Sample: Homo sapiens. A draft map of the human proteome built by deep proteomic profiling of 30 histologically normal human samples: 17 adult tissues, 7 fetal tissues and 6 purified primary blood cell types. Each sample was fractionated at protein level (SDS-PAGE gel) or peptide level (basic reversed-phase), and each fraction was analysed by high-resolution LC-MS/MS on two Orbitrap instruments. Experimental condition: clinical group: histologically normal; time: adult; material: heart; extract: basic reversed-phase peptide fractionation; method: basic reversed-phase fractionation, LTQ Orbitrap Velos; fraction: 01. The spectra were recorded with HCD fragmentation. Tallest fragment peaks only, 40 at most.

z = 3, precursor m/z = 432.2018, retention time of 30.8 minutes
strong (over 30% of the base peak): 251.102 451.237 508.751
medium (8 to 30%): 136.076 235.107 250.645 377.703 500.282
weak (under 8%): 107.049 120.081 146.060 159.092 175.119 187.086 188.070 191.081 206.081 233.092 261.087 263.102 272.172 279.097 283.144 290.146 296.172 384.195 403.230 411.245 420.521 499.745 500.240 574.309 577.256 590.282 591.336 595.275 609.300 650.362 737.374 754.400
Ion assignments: 120.081 immonium F, 136.076 immonium Y, 175.119 y1, 235.107 int DF-CO, 251.102 a2, 261.087 b2-H2O, 263.102 int DF, 272.172 y2, 279.097 b2, 296.172 y4²⁺, 377.703 y5²⁺, 411.245 y3-NH3, 451.237 y6²⁺, 499.745 y7-H2O²⁺, 500.240 y7-NH3²⁺, 508.751 y7²⁺, 574.309 y4-NH3, 590.282 y8²⁺, 591.336 y4, 737.374 y5-NH3, 754.400 y5
What it could be:
* DYDFYYRPR [very high, 99%]
Molecular formula: C61H79N15O17
Calculated monoisotopic mass: 1293.5778 Da
Share of listed intensity explained: 82%
Bond coverage: 7 of 8
Source protein: Titin (TTN, Q8WZ42)
Location: 33002-33010
Organism: Homo sapiens
Measured neutral mass: 1293.584 Da
Order not shown by the fragments: Y6-R7